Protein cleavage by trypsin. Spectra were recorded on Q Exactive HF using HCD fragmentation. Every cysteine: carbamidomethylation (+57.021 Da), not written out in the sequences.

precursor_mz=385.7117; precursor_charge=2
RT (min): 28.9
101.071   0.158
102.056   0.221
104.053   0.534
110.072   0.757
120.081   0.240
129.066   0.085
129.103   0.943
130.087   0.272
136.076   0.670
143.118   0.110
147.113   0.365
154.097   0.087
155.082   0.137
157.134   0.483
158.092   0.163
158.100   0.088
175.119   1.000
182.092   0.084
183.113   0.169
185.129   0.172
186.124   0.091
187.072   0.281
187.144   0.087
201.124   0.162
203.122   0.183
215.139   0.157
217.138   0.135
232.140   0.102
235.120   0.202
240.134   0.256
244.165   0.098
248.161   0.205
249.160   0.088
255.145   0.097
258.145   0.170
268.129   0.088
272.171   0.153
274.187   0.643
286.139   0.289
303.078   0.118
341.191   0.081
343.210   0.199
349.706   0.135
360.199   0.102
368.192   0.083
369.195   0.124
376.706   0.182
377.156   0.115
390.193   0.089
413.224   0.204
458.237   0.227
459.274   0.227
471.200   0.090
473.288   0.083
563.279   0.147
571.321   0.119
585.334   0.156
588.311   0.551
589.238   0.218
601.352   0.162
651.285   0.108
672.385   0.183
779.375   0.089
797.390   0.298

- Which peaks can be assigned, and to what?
  175.119 [y1+], 272.171 [y2+], 343.210 [y3+], 458.237 [y4+], 571.321 [y5+], 158.092 [y1-NH3+], 255.145 [y2-NH3+], 182.092 [b2-H2O+], 101.071 [a1+], 376.706 [parent-H2O++]

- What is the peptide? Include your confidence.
  - QALDAPR, probability 0.99

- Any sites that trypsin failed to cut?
  Missed sites: 0.